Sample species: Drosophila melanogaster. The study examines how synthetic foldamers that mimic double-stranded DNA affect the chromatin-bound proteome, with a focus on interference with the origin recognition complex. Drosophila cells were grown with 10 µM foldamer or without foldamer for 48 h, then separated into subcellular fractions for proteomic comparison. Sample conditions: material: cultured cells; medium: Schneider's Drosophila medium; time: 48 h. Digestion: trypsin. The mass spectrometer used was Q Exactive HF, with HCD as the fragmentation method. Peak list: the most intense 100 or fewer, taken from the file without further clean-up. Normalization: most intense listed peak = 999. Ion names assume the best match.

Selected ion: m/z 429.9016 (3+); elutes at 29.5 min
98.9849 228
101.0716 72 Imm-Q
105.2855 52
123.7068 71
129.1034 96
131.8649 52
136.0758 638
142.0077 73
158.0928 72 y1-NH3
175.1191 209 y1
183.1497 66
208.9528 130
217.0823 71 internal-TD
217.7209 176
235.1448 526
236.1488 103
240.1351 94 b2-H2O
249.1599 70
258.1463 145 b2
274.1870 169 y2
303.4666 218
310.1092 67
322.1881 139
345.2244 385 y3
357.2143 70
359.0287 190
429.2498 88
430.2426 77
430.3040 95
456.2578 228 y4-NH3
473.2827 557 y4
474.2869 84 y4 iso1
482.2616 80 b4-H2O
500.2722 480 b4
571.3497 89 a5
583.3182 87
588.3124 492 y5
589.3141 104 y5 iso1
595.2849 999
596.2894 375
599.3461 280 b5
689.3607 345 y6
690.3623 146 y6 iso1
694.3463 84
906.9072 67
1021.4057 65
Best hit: KEELVTDQAVR - 99%
Mods: none
Backbone bonds with an ion: 8 of 10
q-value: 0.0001
From protein: Protein krasavietz (kra, Q9VNE2)
Protein's organism: Drosophila melanogaster
Order taken from the database: K1-E2, E3-L4